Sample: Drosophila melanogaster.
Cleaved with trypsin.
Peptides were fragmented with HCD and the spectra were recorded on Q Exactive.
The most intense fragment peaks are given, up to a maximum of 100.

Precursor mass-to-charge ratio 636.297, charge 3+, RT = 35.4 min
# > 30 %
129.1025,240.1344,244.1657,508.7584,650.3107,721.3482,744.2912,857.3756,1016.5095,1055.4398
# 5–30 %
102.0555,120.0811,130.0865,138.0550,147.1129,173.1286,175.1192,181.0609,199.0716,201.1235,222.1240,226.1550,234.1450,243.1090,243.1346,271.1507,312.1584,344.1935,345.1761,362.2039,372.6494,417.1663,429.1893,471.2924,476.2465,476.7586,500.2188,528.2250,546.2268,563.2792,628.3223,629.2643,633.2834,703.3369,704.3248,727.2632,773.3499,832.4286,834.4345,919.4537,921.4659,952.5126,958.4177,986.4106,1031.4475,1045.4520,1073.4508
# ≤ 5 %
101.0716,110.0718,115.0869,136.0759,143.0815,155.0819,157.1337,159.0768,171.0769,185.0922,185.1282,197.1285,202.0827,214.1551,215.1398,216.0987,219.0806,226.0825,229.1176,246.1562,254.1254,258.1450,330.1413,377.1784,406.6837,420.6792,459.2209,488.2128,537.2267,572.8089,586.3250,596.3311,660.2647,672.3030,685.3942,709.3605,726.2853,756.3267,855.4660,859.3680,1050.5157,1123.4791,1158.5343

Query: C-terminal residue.
Lysine, written K.

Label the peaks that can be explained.
y1 +K 147.1129, y2 +S 234.1450, y3 +Q 362.2039, y4 +N 476.2465, y5 +S 563.2792, y6 +S 650.3107, y7 +A 721.3482, y8 +I 834.4345, y9 +S 921.4659, y10 +E 1050.5157, b2 +NR 271.1507, b4 +DN 500.2188, b5 +E 629.2643, b6 +D 744.2912, b6^2 372.6494, b7 +L 857.3756, b7^2 429.1893, b8 +E 986.4106, b9 +S 1073.4508, b9^2 537.2267, b14^2 773.3499, y1-H2O 129.1025, y1-NH3 130.0865, y3-H2O 344.1935, y3-NH3 345.1761, y4-NH3 459.2209, y6-NH3 633.2834, y7-H2O 703.3369, b2-NH3 254.1254, b6-H2O 726.2853, b6-NH3 727.2632, b7-NH3^2 420.6792, b9-H2O 1055.4398, b9-H2O^2 528.2250, a8 958.4177, a9 1045.4520, IA-CO internal 157.1337, AS internal 159.0768, SI-CO internal 173.1286, IA internal 185.1282, SI internal 201.1235, SN internal 202.0827, LE-CO internal 215.1398, QS internal 216.0987, DL internal 229.1176, NQ internal 243.1090, LE internal 243.1346, SNQ internal 330.1413, Q immonium 101.0716, E immonium 102.0555

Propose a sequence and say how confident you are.
NRDNEDLESIASSNQSK - 0.99